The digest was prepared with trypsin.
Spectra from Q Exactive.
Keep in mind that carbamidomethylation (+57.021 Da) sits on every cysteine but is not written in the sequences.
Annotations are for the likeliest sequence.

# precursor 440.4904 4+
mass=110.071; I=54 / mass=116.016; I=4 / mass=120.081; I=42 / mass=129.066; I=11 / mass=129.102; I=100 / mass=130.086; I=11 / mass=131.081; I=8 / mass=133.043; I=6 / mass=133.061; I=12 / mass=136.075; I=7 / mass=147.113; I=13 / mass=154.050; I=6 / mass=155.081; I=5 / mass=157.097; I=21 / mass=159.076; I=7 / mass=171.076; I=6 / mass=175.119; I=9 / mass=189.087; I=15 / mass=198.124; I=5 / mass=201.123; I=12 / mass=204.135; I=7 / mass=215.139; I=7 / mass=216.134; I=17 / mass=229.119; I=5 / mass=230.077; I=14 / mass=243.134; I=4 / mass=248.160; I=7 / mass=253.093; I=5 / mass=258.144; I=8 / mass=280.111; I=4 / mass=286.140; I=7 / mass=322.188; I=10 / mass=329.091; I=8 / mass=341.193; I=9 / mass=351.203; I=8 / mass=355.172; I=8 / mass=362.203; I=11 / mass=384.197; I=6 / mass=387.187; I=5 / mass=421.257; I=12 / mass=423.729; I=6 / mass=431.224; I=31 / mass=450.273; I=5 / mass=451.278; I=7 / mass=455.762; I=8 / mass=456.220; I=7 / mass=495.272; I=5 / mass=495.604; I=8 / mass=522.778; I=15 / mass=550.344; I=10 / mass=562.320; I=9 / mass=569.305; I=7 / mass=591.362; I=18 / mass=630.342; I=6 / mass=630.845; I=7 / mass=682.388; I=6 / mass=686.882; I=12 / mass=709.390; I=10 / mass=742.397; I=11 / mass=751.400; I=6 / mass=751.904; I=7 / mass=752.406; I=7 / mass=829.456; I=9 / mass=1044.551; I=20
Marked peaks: 110.071 (imm. H); 120.081 (imm. F); 129.102 (y1-H2O); 130.086 (y1-NH3); 131.081 (a2); 147.113 (y1); 159.076 (b2); 248.160 (y2); 258.144 (b3); 286.140 (int. GVE); 362.203 (y3); 387.187 (b4); 423.729 (y7^2); 522.778 (y9^2); 562.320 (y5); 630.342 (y11^2); 630.845 (y11^2 M+1); 686.882 (y12^2); 709.390 (y6); 742.397 (y13-H2O^2); 751.400 (y13^2); 751.904 (y13^2 M+1); 752.406 (y13^2 M+2); 829.456 (y15^2); 1044.551 (y9)
Putative peptide: TGVELSKPTHFTVNTK (firm)
Modified residues: none | Chemical formula: C78H127N21O25 | Calculated mass: 1757.9312 Da | Precursor mass error: +0.7 ppm | Backbone bonds with an ion: 12 of 15 | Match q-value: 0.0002 | Residues whose order the peaks leave open: S6-K7, P8-T9, T12-V13
Probably co-isolated: SEDCFILDHGK, 3+, precursor 440.87. Ions: 204.135 (y2); 341.193 (y3); 456.220 (y4); 569.305 (y5); 682.388 (y6)